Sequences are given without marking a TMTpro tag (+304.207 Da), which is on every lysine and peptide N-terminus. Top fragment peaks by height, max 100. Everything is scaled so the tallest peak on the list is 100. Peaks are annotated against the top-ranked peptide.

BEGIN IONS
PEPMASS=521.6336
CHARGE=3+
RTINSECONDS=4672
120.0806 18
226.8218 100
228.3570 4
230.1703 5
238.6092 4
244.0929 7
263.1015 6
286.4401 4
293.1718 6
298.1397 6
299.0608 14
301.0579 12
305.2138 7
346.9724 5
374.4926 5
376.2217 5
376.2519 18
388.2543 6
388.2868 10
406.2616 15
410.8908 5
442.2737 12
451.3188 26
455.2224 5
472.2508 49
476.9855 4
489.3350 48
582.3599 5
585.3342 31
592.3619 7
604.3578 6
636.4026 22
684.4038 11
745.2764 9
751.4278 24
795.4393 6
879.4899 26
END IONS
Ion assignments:
472.2508  y4
585.3342  y5
293.1718  y5^2
684.4038  y6
376.2519  b1
489.3350  b2
636.4026  b3
751.4278  b4
879.4899  b5
455.2224  y4-NH3
795.4393  y7-NH3
244.0929  internal DQ
263.1015  internal FD
298.1397  internal PAE
120.0806  imm(F)
305.2138  intact tag
Best match: ALFDQVLPAER
Confidence: 99%
Error: +0.1 ppm
Observed mass: 1561.879 Da

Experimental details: The peptides result from digestion with trypsin. Note that the instrument was Orbitrap Fusion Lumos.